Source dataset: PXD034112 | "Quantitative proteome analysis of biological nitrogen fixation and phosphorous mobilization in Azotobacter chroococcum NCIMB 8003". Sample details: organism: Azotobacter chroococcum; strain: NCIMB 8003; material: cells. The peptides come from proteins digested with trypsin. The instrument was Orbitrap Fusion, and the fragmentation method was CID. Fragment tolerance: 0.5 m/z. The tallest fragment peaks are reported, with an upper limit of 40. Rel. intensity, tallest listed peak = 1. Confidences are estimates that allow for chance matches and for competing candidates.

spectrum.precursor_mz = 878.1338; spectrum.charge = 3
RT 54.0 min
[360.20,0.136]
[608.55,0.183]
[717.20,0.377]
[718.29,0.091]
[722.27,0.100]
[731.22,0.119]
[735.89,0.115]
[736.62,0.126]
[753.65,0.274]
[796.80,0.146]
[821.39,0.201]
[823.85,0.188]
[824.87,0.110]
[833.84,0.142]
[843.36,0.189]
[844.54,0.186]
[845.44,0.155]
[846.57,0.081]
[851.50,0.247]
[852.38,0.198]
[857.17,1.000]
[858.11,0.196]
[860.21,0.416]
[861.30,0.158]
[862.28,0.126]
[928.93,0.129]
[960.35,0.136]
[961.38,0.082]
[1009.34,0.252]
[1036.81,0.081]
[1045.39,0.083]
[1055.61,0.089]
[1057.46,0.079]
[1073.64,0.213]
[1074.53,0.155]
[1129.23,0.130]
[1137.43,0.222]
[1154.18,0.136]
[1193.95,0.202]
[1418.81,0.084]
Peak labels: {"y7": 717.20, "y9": 960.35, "y10": 1073.64, "y12^2": 608.55, "y14^2": 722.27, "y19^2": 1009.34, "y22^2": 1193.95, "y10-H2O": 1055.61, "b13-H2O^2": 735.89, "y3 or b3": 360.20, "y21^2 or b21^2": 1137.43, "y7 M+1": 718.29, "y9 M+1": 961.38, "y10 M+1": 1074.53}
Best match: VM[Oxidation]LQKGQQFILDAALDKNAGDANR - 90%
Calculated monoisotopic mass: 2631.3439 Da; Precursor error: +13.5 ppm; Share of listed intensity explained: 32%; Bonds covered: 7 of 23; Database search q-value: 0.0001; Precursor neutral mass: 2631.380 Da; Order not fixed by the main ion series: V1-M2, L3-K5, G6-I10, L11-D12, D16-K17, N18-R24